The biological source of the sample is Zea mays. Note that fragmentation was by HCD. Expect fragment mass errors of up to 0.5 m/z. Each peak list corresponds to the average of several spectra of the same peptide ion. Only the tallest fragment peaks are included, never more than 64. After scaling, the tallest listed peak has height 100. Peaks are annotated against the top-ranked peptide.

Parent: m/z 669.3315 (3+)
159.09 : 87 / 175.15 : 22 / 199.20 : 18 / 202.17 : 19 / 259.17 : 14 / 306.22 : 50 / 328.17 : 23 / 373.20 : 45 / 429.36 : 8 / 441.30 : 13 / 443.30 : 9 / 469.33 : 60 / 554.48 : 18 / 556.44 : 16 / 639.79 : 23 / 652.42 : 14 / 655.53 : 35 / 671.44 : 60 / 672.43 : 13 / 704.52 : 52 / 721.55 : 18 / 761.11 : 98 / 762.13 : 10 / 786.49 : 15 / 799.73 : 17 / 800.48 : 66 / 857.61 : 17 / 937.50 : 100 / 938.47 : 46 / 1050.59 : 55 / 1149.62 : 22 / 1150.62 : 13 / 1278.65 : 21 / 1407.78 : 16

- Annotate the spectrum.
  175.15 = y1 +R, 306.22 = y2 +M, 671.44 = y5 +HVE, 800.48 = y6 +E, 937.50 = y7 +H, 469.33 = y7^2, 1050.59 = y8 +I, 1149.62 = y9 +V, 1278.65 = y10 +E, 639.79 = y10^2, 1407.78 = y11 +E, 704.52 = y11^2, 761.11 = y12^2 +L, 373.20 = b3 +WDA, 857.61 = b7, 429.36 = b7^2, 786.49 = b13^2, 159.09 = imm. W, 672.43 = y5 iso1, 938.47 = y7 iso1, 1150.62 = y9 iso1

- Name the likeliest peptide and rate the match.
  WDALLEEVIHEHVEMR - almost certain, 99%

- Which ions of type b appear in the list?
  b3, b7 and b13.

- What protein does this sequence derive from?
  Cytochrome P450 71C3 (CYP71C3, P93703), residues 274 to 289.

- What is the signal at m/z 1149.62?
  m/z 1149.62 = y9; the last 9 residues (VIHEHVEMR), charge 1+.